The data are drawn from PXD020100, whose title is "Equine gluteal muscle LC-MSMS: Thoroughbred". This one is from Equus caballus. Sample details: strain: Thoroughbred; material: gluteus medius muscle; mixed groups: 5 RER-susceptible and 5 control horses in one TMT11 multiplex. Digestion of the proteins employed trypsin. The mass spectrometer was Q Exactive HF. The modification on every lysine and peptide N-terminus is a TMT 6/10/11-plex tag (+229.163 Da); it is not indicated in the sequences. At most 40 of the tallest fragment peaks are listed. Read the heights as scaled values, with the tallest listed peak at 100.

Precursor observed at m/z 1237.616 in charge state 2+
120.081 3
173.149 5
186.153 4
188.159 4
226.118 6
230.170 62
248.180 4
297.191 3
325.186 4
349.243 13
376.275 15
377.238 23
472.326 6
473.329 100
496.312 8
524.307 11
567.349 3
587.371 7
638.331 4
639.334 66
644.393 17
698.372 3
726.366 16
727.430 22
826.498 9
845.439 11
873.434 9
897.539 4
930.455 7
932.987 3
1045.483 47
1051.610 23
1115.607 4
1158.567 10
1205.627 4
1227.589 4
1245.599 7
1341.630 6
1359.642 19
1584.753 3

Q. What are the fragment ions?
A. {"376.275": "y1 +K", "473.329": "y2 +P", "587.371": "y3 +N", "644.393": "y4 +G", "1115.607": "y9", "377.238": "b1 +F", "524.307": "b2 +F", "639.334": "b3 +D", "726.366": "b4 +S", "873.434": "b5 +F", "930.455": "b6 +G", "1045.483": "b7 +D", "1158.567": "b8 +L", "1245.599": "b9 +S", "1359.642": "b10 +N", "1584.753": "b13 +PGA", "727.430": "y5-CH4SO", "826.498": "y6-CH4SO", "897.539": "y7-CH4SO", "1051.610": "y9-CH4SO", "1227.589": "b9-H2O", "1341.630": "b10-H2O", "349.243": "a1", "496.312": "a2", "698.372": "a4", "845.439": "a5", "1205.627": "precursor-CH4SO^2", "226.118": "internal PGA", "325.186": "internal PGAV", "120.081": "imm. F", "230.170": "cleaved tag"}

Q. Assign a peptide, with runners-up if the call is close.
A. FFDSFGDLSNPGAVM(+15.99)GNPK
How sure: 98%

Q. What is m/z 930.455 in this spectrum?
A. The ion b6 gives the peak at m/z 930.455; it corresponds to the first 6 residues (FFDSFG), charge 1+.

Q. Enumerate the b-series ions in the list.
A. b1, b2, b3, b4, b5, b6, b7, b8, b9, b10 and b13.

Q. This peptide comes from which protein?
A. Hemoglobin subunit beta (HBB, P02062), residues 41 to 59.

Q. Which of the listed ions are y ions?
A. y1, y2, y3, y4 and y9.